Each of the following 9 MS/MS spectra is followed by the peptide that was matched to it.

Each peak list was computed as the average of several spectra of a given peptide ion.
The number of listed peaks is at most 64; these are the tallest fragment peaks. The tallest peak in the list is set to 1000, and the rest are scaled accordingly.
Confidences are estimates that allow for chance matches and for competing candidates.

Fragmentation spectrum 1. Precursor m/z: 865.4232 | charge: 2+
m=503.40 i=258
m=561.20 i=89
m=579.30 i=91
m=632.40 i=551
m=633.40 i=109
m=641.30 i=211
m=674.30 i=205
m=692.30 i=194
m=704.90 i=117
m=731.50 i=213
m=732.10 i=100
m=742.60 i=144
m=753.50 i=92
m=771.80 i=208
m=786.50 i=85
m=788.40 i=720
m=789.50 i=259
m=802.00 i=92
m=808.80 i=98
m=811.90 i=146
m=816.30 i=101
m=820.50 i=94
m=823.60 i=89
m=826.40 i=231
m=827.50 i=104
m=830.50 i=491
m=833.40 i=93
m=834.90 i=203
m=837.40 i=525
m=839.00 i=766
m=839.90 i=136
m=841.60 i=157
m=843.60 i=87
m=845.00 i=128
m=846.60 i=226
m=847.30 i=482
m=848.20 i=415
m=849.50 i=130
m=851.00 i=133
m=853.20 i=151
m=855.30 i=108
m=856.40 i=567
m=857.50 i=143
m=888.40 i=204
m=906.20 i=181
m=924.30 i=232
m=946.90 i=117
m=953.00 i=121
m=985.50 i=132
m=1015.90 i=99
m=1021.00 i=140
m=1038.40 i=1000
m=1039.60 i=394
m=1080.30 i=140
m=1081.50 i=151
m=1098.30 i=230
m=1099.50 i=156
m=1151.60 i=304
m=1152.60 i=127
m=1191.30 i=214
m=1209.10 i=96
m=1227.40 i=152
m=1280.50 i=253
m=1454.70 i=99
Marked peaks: [(503.40, "y(4)"), (632.40, "y(5) +E"), (731.50, "y(6) +V"), (788.40, "y(7) +G"), (1038.40, "y(9) +YS"), (1151.60, "y(10) +L"), (1280.50, "y(11) +E"), (704.90, "y(12)^2 +Q"), (786.50, "y(13)^2 +Y"), (579.30, "b(5)"), (692.30, "b(6) +L"), (855.30, "b(7) +Y"), (1098.30, "b(10) +SGV"), (1227.40, "b(11) +E"), (1454.70, "b(13) +NL"), (561.20, "b(5)-18"), (674.30, "b(6)-18"), (837.40, "b(7)-18"), (924.30, "b(8)-18"), (1081.50, "b(10)-17"), (856.40, "precursor-18^2"), (633.40, "y(5) isotope"), (789.50, "y(7) isotope"), (1039.60, "y(9) isotope"), (1099.50, "b(10) isotope"), (1152.60, "y(10) isotope")]
Ranking:
1. TGYQELYSGVENLTR (confidence 0.99)
Elemental formula: C75H116N20O27 | Bonds covered: 11 of 14 | Organism: Schizosaccharomyces pombe | Order taken from the database: T1-G2, N12-L13, T14-R15

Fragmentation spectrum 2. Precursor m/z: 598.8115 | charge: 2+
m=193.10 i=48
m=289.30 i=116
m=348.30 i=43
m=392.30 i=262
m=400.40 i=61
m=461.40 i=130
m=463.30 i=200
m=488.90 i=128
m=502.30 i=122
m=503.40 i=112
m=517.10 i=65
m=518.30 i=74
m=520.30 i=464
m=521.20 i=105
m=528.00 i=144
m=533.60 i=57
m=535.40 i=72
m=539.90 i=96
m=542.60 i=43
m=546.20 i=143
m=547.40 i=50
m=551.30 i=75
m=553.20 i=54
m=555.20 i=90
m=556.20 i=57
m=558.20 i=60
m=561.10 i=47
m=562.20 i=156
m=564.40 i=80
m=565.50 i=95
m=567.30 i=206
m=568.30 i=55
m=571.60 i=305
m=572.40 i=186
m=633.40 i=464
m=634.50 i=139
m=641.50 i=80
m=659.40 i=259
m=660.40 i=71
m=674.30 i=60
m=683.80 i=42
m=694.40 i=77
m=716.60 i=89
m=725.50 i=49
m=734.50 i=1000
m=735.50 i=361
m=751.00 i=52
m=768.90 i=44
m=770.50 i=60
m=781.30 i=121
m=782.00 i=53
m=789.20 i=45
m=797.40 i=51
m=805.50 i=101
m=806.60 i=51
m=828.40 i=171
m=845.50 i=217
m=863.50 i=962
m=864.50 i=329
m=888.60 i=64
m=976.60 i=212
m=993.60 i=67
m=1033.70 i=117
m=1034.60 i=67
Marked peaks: [(392.30, "y(4)"), (520.30, "y(5) +Q"), (633.40, "y(6) +I"), (734.50, "y(7) +T"), (863.50, "y(8) +E"), (976.60, "y(9) +L"), (488.90, "y(9)^2"), (1033.70, "y(10) +G"), (463.30, "b(4)"), (564.40, "b(5) +T"), (805.50, "b(7) +IQ"), (993.60, "b(9) +TS"), (502.30, "y(5)-18"), (845.50, "y(8)-18"), (659.40, "b(6)-18"), (888.60, "b(8)-18"), (193.10, "a(2)"), (521.20, "y(5) isotope"), (634.50, "y(6) isotope"), (660.40, "b(6)-18 isotope"), (735.50, "y(7) isotope"), (806.60, "b(7) isotope"), (864.50, "y(8) isotope"), (1034.60, "y(10) isotope")]
Ranking:
1. YGLETIQTSGK (confidence 0.99)
Elemental formula: C52H85N13O19 | Bonds covered: 8 of 10 | Organism: Schizosaccharomyces pombe | Order taken from the database: T8-S9, G10-K11

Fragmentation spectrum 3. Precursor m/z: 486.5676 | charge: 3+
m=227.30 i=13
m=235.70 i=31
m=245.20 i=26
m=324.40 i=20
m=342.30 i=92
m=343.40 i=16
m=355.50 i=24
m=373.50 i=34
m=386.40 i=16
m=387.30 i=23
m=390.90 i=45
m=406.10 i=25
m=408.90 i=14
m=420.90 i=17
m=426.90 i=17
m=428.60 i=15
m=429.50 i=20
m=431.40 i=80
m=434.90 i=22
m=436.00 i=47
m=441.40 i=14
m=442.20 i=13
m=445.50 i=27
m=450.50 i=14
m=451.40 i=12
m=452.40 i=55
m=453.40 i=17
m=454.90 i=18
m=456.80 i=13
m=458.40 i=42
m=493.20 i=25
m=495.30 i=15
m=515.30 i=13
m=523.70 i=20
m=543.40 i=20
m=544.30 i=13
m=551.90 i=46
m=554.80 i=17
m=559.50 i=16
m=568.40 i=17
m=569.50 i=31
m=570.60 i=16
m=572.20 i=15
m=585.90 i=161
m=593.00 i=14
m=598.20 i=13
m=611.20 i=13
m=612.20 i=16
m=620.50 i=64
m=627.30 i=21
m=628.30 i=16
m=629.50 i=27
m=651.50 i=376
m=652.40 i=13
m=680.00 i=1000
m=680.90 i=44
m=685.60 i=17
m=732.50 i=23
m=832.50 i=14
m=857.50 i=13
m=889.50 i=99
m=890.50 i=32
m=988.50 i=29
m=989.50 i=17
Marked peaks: [(235.70, "y(4)^2"), (569.50, "y(5) +V"), (732.50, "y(6) +Y"), (585.90, "y(9)^2 +WHD"), (651.50, "y(10)^2 +M"), (680.00, "y(11)^2 +G"), (889.50, "b(7)"), (445.50, "b(7)^2"), (988.50, "b(8) +V"), (543.40, "b(9)^2 +P"), (452.40, "y(4)-18"), (453.40, "y(4)-18 isotope"), (890.50, "b(7) isotope"), (989.50, "b(8) isotope")]
Ranking:
1. VGMWHDYVPPEK (confidence 0.99)
Elemental formula: C68H96N16O18S | Bonds covered: 7 of 11 | Organism: Schizosaccharomyces pombe | Order taken from the database: W4-D6, P10-K12

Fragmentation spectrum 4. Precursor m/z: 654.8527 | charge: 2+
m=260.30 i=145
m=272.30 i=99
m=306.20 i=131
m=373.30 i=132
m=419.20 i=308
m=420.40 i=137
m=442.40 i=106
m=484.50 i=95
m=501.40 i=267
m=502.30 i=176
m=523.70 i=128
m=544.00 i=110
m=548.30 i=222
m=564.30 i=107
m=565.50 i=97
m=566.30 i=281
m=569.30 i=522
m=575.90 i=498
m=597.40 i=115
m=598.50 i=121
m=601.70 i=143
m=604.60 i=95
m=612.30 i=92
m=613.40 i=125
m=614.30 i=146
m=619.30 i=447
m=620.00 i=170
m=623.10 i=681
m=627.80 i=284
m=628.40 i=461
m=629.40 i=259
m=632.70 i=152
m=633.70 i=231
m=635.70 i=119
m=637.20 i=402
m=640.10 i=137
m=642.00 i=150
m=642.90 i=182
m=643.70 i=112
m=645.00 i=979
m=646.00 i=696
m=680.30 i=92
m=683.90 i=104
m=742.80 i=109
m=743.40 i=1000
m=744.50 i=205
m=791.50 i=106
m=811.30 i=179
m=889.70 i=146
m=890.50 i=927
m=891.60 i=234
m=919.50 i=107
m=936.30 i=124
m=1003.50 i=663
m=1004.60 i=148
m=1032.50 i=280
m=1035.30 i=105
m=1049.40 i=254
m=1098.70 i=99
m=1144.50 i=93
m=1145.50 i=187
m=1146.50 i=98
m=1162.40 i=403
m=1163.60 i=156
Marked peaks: [(260.30, "y(2) +LK"), (373.30, "y(3) +I"), (501.40, "y(4) +Q"), (629.40, "y(5) +Q"), (743.40, "y(6) +N"), (890.50, "y(7) +F"), (1003.50, "y(8) +L"), (575.90, "y(9)^2 +M[Oxidation]"), (306.20, "b(3) +TGM[Oxidation]"), (419.20, "b(4) +L"), (566.30, "b(5) +F"), (680.30, "b(6) +N"), (936.30, "b(8) +QQ"), (1049.40, "b(9) +I"), (548.30, "b(5)-18"), (1032.50, "b(9)-17"), (1144.50, "b(10)-18"), (1145.50, "b(10)-17"), (744.50, "y(6) isotope"), (891.60, "y(7) isotope"), (1004.60, "y(8) isotope"), (1146.50, "b(10)-17 isotope")]
Ranking:
1. TGM[Oxidation]LFNQQILK (confidence 0.99)
Elemental formula: C58H97N15O17S | Bonds covered: 8 of 10 | Organism: Schizosaccharomyces pombe | Order taken from the database: T1-G2, L10-K11

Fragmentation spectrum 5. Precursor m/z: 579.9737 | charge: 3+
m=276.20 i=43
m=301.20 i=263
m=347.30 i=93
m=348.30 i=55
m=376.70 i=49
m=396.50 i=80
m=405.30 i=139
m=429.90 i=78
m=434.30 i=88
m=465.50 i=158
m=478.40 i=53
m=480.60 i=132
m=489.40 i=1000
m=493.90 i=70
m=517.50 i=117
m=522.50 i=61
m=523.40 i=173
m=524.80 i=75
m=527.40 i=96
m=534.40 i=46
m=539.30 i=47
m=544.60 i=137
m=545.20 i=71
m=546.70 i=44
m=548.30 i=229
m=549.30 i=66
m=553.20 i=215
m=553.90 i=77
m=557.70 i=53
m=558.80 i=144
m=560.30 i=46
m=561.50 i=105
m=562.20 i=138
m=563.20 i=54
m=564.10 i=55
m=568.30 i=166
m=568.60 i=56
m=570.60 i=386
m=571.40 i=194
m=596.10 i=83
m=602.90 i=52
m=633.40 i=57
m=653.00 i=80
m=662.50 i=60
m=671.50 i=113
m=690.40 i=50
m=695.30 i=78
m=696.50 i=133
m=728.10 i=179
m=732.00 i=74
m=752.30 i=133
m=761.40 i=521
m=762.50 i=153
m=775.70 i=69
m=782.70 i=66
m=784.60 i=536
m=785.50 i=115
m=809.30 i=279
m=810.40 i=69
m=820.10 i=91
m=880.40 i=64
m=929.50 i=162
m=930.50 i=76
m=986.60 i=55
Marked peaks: [(276.20, "y(2) +TR"), (347.30, "y(3) +A"), (434.30, "y(4) +S"), (548.30, "y(5) +N"), (695.30, "y(6) +M[Oxidation]"), (752.30, "y(7) +G"), (376.70, "y(7)^2"), (809.30, "y(8) +G"), (405.30, "y(8)^2"), (880.40, "y(9) +A"), (489.40, "y(10)^2 +P"), (524.80, "y(11)^2 +A"), (553.20, "y(12)^2 +G"), (602.90, "y(13)^2 +V"), (671.50, "y(14)^2 +H"), (728.10, "y(15)^2 +I"), (784.60, "y(16)^2 +I"), (523.40, "y(16)^3"), (820.10, "y(17)^2 +A"), (534.40, "b(5)"), (633.40, "b(6) +V"), (690.40, "b(7) +G"), (761.40, "b(8) +A"), (429.90, "b(9)^2 +P"), (929.50, "b(10) +A"), (465.50, "b(10)^2"), (986.60, "b(11) +G"), (493.90, "b(11)^2"), (596.10, "b(13)^2 +GM[Oxidation]"), (653.00, "b(14)^2 +N"), (696.50, "b(15)^2 +S"), (732.00, "b(16)^2 +A"), (549.30, "y(5) isotope"), (762.50, "b(8) isotope"), (810.40, "y(8) isotope"), (930.50, "b(10) isotope")]
Ranking:
1. VAIIHVGAPAGGM[Oxidation]NSATR (confidence 0.99)
Elemental formula: C73H124N24O23S | Bonds covered: 16 of 17 | Organism: Schizosaccharomyces pombe | Order taken from the database: T17-R18

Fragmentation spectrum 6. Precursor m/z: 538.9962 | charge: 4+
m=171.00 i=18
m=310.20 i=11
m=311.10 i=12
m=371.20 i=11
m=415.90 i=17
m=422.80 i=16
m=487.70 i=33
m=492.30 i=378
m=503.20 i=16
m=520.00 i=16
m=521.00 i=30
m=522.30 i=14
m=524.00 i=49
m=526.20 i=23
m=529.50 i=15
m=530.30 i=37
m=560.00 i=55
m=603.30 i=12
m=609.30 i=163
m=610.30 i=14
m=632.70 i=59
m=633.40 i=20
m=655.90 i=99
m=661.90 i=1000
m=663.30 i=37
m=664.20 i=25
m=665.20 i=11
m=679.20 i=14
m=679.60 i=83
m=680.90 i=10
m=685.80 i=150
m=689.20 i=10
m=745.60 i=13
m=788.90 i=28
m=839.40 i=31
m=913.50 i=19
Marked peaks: [(788.90, "y(14)^2"), (839.40, "y(15)^2 +T"), (560.00, "y(15)^3"), (609.30, "y(16)^3 +F"), (632.70, "y(17)^3 +A"), (661.90, "y(18)^3 +S"), (685.80, "y(19)^3 +A"), (655.90, "y(18)-18^3")]
Ranking:
1. VASAFTSDEDKSTSQEAHDK (confidence 0.90)
Elemental formula: C88H137N25O38 | Bonds covered: 6 of 19 | Organism: Schizosaccharomyces pombe | Order taken from the database: S7-K20

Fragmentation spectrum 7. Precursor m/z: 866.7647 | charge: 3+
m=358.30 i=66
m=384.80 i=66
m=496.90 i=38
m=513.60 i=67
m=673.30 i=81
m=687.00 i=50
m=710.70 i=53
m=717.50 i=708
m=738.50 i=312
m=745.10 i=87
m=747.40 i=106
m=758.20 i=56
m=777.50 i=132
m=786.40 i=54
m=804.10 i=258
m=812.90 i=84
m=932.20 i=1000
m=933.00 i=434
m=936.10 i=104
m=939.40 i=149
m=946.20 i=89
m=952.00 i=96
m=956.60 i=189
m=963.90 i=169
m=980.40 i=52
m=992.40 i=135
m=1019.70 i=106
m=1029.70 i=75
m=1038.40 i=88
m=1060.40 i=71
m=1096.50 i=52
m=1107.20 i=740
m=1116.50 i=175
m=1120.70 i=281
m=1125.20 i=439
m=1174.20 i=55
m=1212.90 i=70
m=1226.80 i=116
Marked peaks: [(358.30, "y(4)"), (717.50, "y(7) +PDF"), (992.40, "y(10) +STS"), (496.90, "y(10)^2"), (963.90, "y(18)^2"), (1019.70, "y(19)^2 +I"), (1125.20, "y(21)^2 +PL"), (673.30, "b(6)"), (1029.70, "b(9) +LNE"), (747.40, "b(13)^2"), (1226.80, "b(23)^2"), (710.70, "y(14)-18^2"), (738.50, "b(13)-18^2"), (1038.40, "b(19)-18^2"), (804.10, "b(14)^2 or y(8)"), (1116.50, "y(21)-17^2 or y(21)-18^2")]
Ranking:
1. SYVPLILNEMDAFLSTSPDFGPGK (confidence 0.90)
Elemental formula: C119H180N26O37S | Bonds covered: 9 of 23 | Organism: Schizosaccharomyces pombe | Order taken from the database: S1-V3, P4-L5, L7-E9, M10-F13, S15-S17, P18-F20, G21-G23

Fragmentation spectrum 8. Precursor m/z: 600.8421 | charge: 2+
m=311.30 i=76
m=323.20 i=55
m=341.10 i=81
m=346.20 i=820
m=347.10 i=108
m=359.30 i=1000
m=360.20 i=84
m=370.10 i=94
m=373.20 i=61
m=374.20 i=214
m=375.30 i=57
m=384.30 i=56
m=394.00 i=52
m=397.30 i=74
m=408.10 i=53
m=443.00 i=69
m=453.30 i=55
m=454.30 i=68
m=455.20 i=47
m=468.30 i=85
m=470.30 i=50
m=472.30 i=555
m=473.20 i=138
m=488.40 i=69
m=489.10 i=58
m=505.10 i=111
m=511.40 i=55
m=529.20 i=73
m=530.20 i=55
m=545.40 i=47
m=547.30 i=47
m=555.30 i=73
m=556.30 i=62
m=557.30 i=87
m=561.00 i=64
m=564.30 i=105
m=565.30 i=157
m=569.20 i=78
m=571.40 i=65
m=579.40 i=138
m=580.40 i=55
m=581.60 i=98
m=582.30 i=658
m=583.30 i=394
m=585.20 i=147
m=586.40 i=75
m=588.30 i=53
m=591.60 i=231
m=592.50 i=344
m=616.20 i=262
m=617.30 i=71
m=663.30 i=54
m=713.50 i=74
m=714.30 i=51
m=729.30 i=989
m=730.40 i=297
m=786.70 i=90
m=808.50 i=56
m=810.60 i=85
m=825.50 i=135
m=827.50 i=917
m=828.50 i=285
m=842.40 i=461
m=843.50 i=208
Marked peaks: [(374.20, "y(3) +AKR"), (616.20, "y(5) +EL"), (729.30, "y(6) +L"), (842.40, "y(7) +L"), (359.30, "b(3) +TPC[Carbamidomethyl]"), (472.30, "b(4) +L"), (585.20, "b(5) +L"), (827.50, "b(7) +EL"), (470.30, "y(4)-17"), (825.50, "y(7)-17"), (341.10, "b(3)-18"), (591.60, "precursor-18^2"), (360.20, "b(3) isotope"), (375.30, "y(3) isotope"), (473.20, "b(4) isotope"), (617.30, "y(5) isotope"), (730.40, "y(6) isotope"), (828.50, "b(7) isotope"), (843.50, "y(7) isotope")]
Ranking:
1. TPC[Carbamidomethyl]LLELAKR (confidence 0.95)
Elemental formula: C52H93N15O15S | Bonds covered: 4 of 9 | Organism: Schizosaccharomyces pombe | Order taken from the database: T1-C3, E6-L7, A8-R10

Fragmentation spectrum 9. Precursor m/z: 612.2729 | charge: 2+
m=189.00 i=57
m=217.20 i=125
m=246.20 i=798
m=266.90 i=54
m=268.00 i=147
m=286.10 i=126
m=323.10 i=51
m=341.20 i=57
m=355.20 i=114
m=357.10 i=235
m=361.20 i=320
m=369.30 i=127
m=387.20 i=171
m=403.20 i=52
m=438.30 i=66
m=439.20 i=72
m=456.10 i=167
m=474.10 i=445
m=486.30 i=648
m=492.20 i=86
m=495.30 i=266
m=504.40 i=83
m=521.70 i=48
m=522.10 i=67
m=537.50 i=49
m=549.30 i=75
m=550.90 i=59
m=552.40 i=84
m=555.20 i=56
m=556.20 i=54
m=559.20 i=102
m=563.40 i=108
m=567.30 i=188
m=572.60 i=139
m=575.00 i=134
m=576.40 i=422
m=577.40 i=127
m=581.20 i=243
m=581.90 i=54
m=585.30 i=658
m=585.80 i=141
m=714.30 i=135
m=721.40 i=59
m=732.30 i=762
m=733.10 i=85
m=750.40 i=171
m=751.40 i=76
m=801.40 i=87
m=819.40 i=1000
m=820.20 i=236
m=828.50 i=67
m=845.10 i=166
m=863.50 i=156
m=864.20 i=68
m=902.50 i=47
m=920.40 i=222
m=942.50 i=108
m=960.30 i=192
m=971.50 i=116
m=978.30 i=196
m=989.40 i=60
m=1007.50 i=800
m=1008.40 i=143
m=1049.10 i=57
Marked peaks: [(246.20, "y(2) +AR"), (361.20, "y(3) +D"), (474.10, "y(4) +L"), (732.30, "y(6) +EE"), (819.40, "y(7) +S"), (920.40, "y(8) +T"), (1007.50, "y(9) +S"), (504.40, "y(9)^2"), (217.20, "b(2) +TD"), (492.20, "b(5) +STS"), (750.40, "b(7) +EE"), (863.50, "b(8) +L"), (978.30, "b(9) +D"), (714.30, "y(6)-18"), (801.40, "y(7)-18"), (902.50, "y(8)-18"), (989.40, "y(9)-18"), (286.10, "b(3)-18"), (387.20, "b(4)-18"), (960.30, "b(9)-18"), (189.00, "a(2)"), (751.40, "b(7) isotope"), (1008.40, "y(9) isotope")]
Ranking:
1. TDSTSEELDAR (confidence 0.99)
Elemental formula: C47H78N14O24 | Bonds covered: 7 of 10 | Organism: Schizosaccharomyces pombe | Order taken from the database: T1-D2, A10-R11

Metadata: organism=Schizosaccharomyces pombe. For these spectra the fragmentation method was CID. Low-resolution MS/MS; allow 0.5 m/z on fragment masses.